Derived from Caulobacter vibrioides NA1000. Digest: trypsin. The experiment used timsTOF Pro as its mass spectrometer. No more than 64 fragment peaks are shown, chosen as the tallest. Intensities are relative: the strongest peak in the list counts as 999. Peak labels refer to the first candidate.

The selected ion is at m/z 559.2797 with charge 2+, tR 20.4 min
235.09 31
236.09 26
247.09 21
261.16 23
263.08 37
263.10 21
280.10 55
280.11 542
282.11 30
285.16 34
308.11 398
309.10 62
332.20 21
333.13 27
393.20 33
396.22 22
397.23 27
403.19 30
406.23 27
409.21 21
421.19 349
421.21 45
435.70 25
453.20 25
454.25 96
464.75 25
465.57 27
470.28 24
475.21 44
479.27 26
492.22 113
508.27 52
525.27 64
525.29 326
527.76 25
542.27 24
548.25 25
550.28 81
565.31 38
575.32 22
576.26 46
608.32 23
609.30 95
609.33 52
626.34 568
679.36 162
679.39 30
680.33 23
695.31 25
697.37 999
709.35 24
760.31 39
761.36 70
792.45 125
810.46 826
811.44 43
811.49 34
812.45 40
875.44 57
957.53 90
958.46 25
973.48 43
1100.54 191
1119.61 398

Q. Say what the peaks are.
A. internal FL = 261.16, a_2 = 280.11, b_2 = 308.11, internal FLA = 332.20, a_3 = 393.20, b_3-H2O = 403.19, b_3 = 421.19, y_4 = 454.25, y_9++ = 479.27, b_4 = 492.22, y_5-NH3 = 508.27, y_5 = 525.29, p-H2O++ = 550.28, y_6-H2O = 608.32, y_6-NH3 = 609.30, y_6 = 626.34, y_7-H2O = 679.36, y_7 = 697.37, y_8-H2O = 792.45, y_8 = 810.46, y_9 = 957.53

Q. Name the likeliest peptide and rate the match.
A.
1. C[Carbamidomethyl]FLATAAHAR | very strong

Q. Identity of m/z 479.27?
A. At m/z 479.27: y_9++, corresponding to the last 9 residues (FLATAAHAR), charge 2+.

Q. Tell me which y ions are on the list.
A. y4, y5, y6, y7, y8 and y9.

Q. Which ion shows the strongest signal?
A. mz=697.37; ion=y_7; description=the last 7 residues (ATAAHAR), charge 1+